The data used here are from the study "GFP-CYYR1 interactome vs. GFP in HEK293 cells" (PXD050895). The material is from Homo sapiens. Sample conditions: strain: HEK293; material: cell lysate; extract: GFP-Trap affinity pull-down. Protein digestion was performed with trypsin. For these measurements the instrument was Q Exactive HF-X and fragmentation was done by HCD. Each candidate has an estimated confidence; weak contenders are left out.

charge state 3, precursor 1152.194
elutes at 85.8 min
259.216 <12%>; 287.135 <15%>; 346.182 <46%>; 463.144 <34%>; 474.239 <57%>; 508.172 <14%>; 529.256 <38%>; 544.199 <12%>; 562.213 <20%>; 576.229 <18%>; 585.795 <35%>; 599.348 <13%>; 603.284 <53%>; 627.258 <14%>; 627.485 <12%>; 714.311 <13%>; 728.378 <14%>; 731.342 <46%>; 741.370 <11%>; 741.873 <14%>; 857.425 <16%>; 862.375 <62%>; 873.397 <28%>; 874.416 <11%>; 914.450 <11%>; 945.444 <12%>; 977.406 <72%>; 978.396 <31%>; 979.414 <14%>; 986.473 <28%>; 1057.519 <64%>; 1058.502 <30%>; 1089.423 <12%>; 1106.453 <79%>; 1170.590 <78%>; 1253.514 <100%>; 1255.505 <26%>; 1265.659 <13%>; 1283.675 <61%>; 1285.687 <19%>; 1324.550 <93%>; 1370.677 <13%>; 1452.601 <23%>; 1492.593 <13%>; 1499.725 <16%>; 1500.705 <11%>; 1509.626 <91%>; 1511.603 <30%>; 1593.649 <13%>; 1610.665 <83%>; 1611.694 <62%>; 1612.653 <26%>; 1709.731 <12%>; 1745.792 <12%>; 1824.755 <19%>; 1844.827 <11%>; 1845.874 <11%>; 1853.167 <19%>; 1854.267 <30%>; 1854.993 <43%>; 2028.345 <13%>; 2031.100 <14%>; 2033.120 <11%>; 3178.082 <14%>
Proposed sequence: LGATKQEEEALLSEMDVTGQAFEDMQEQNGR (0.99)
Formula: C142H228N40O56S2
Intensity explained: 74%
Backbone bonds with an ion: 23 of 30
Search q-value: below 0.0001
Source protein: E3 ubiquitin-protein ligase BRE1B (RNF40, O75150)
Protein's organism: Homo sapiens
Observed mass: 3453.560 Da
Order not fixed by the main ion series: L1-Q6, N29-R31
Assigned peaks: 346.182 -> y3 +NGR; 474.239 -> y4 +Q; 603.284 -> y5 +E; 731.342 -> y6 +Q; 862.375 -> y7 +M; 977.406 -> y8 +D; 1106.453 -> y9 +E; 1253.514 -> y10 +F; 627.258 -> y10^2; 1324.550 -> y11 +A; 1452.601 -> y12 +Q; 1509.626 -> y13 +G; 1610.665 -> y14 +T; 1709.731 -> y15 +V; 1824.755 -> y16 +D; 978.396 -> y17^2 +M; 599.348 -> b6; 728.378 -> b7 +E; 857.425 -> b8 +E; 986.473 -> b9 +E; 1057.519 -> b10 +A; 529.256 -> b10^2; 1170.590 -> b11 +L; 585.795 -> b11^2; 1283.675 -> b12 +L; 1370.677 -> b13 +S; 1499.725 -> b14 +E; 1745.792 -> b16 +MD; 873.397 -> b16^2; 714.311 -> y6-NH3; 1089.423 -> y9-NH3; 1492.593 -> y13-NH3; 1593.649 -> y14-NH3; 1265.659 -> b12-H2O; 741.370 -> b14-H2O^2; 741.873 -> b14-NH3^2; 914.450 -> b17-NH3^2; 287.135 -> int TGQ; 463.144 -> int SEMD